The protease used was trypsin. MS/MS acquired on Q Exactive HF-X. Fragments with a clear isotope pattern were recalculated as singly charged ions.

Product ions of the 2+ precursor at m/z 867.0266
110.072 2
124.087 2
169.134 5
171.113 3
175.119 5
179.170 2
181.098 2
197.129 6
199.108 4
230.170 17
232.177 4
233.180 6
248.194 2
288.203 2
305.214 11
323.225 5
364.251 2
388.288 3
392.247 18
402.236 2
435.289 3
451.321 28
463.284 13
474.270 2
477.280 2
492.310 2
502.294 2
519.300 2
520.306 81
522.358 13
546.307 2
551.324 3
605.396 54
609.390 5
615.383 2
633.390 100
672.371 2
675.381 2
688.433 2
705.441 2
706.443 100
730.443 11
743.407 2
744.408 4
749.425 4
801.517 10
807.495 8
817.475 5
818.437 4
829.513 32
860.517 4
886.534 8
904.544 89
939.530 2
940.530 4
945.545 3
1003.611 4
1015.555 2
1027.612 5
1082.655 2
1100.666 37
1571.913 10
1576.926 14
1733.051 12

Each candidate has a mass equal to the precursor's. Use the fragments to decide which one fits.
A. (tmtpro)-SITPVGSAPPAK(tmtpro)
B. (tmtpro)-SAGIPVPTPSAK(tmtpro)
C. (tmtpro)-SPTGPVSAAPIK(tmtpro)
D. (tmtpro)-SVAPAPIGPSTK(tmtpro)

Answer: B ((tmtpro)-SAGIPVPTPSAK(tmtpro)).

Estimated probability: 99%
Assigned peaks: 169.134 internal PV-CO, 171.113 internal GI, 181.098 internal PT-H2O, 197.129 internal PV, 199.108 internal PT, 305.214 tag ion, 364.251 a1, 392.247 b1, 435.289 a2, 451.321 y1, 463.284 b2, 492.310 a3, 502.294 b3-H2O, 520.306 b3, 522.358 y2, 605.396 a4, 609.390 y3, 615.383 b4-H2O, 633.390 b4, 688.433 y4-H2O, 706.443 y4, 730.443 b5, 801.517 a6, 807.495 y5, 829.513 b6, 886.534 y6-H2O, 904.544 y6, 1003.611 y7, 1027.612 b8, 1082.655 y8-H2O, 1100.666 y8, 1733.051 p